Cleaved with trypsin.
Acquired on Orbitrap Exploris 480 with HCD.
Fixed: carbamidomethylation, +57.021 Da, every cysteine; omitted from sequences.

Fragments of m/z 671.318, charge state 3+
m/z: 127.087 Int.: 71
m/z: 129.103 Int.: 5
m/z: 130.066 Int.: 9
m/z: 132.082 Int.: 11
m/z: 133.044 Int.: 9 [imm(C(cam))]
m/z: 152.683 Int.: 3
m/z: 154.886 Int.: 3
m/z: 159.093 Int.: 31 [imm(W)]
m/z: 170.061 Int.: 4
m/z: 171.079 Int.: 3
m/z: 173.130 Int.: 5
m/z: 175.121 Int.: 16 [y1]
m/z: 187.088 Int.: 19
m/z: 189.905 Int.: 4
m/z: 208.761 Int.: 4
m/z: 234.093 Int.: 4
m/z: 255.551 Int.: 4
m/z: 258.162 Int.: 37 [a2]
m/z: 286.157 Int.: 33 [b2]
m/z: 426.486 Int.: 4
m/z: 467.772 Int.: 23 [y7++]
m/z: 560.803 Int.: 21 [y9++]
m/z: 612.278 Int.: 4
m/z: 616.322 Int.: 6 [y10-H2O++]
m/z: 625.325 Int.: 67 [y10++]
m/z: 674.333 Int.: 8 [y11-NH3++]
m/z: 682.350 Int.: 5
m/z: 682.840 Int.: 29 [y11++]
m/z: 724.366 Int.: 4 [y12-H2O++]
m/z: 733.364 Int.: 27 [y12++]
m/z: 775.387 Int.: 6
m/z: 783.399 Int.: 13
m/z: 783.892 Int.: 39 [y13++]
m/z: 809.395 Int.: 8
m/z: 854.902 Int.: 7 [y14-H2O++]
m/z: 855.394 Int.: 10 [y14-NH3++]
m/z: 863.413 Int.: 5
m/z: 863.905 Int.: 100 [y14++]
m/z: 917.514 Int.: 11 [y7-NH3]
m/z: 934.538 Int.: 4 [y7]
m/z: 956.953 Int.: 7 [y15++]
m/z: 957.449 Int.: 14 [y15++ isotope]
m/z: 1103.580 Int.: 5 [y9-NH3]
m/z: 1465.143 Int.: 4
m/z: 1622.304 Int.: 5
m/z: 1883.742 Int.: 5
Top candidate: VWCTTN[Deamidated]EGEPMRIVYR
Certainty: almost certain
Alternative assignments: none
Modified residues: deamidation on N6
Theoretical neutral mass: 2010.9292 Da
Explained intensity: 71%
Bonds covered: 9 of 15
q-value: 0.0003
Neutral mass: 2010.932 Da
Stretches of unproven order: G8-E9, P10-Y15